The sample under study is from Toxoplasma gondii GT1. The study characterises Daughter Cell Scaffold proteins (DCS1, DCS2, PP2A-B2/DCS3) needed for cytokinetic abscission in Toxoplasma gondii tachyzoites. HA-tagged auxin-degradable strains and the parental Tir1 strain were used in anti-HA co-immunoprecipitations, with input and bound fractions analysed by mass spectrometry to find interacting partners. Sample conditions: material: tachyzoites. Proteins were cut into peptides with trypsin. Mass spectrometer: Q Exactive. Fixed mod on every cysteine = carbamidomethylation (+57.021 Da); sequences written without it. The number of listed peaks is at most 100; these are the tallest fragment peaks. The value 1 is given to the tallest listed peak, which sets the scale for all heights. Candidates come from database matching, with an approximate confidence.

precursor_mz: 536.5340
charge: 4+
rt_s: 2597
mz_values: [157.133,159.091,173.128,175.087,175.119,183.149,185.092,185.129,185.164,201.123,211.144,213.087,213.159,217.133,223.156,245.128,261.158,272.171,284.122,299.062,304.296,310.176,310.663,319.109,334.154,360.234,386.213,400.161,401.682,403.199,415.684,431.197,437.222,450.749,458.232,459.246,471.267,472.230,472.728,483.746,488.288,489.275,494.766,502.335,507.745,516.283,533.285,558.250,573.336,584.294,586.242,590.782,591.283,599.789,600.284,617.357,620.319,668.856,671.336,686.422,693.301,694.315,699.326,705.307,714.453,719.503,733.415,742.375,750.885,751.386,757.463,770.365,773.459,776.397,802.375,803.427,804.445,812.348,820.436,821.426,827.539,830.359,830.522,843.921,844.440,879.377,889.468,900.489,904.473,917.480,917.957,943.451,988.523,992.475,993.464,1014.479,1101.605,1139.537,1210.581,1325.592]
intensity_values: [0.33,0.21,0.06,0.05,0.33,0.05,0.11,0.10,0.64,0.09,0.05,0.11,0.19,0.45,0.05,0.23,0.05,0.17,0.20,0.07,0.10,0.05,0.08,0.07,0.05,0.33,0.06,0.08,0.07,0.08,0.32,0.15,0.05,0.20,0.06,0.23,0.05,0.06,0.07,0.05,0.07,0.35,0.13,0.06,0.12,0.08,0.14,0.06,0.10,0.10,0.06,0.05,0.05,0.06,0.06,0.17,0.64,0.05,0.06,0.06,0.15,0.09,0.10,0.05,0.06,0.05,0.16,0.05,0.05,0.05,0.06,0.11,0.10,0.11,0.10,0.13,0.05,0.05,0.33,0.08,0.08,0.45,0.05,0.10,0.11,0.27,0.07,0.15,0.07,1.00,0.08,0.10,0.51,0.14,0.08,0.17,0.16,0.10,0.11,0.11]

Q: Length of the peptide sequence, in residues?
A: Length: 18 residues.

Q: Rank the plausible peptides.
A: VLPFWFDHIAPSIMEGKR (0.99)

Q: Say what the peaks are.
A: 175.12 -> y1, 360.23 -> y3, 489.28 -> y4, 620.32 -> y5, 310.66 -> y5++, 820.44 -> y7, 917.48 -> y8, 459.25 -> y8++, 988.52 -> y9, 494.77 -> y9++, 1101.61 -> y10, 750.89 -> y13++, 843.92 -> y14++, 213.16 -> b2, 471.27 -> y4-H2O, 742.38 -> y13-NH3++, 185.16 -> a2, 400.16 -> internal-FDH, 431.20 -> internal-IMEG, 586.24 -> internal-WFDH, 693.30 -> internal-PFWFD, 830.36 -> internal-PFWFDH, 159.09 -> Imm-W, 751.39 -> y13++ M+1